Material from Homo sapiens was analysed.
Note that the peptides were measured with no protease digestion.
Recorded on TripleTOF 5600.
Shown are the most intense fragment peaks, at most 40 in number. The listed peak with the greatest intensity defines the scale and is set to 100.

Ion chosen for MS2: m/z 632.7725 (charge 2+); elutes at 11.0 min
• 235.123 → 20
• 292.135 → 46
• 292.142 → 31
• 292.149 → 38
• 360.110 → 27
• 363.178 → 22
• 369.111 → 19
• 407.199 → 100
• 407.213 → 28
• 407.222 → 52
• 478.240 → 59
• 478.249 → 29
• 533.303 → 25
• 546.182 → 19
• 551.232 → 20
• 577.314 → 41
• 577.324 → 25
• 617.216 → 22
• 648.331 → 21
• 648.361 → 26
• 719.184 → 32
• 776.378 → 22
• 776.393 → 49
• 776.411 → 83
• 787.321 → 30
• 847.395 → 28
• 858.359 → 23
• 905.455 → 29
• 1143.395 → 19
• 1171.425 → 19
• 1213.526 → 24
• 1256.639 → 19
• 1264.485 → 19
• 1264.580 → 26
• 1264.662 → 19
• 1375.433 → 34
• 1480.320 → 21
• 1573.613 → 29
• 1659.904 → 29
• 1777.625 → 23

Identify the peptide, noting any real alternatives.
DDEEGAAVAPGHP (very high)

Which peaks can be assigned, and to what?
m/z 407.199: y(4)
m/z 776.411: y(9)
m/z 478.240: y(5)
m/z 577.314: y(6)
m/z 292.142: y(3)-18
m/z 787.321: b(8)
m/z 905.455: y(10)
m/z 360.110: b(3)
m/z 648.361: y(7)
m/z 858.359: b(9)
m/z 363.178: APGH internal
m/z 617.216: b(6)
m/z 235.123: y(2)-18
m/z 546.182: b(5)

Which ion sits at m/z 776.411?
Peak at m/z 776.411, assigned y(9): the last 9 residues (GAAVAPGHP), charge 1+.

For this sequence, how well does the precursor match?
With a calculated m/z of 632.7757, the error comes to -5.0 ppm.

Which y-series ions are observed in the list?
y4, y5, y6, y7, y9 and y10.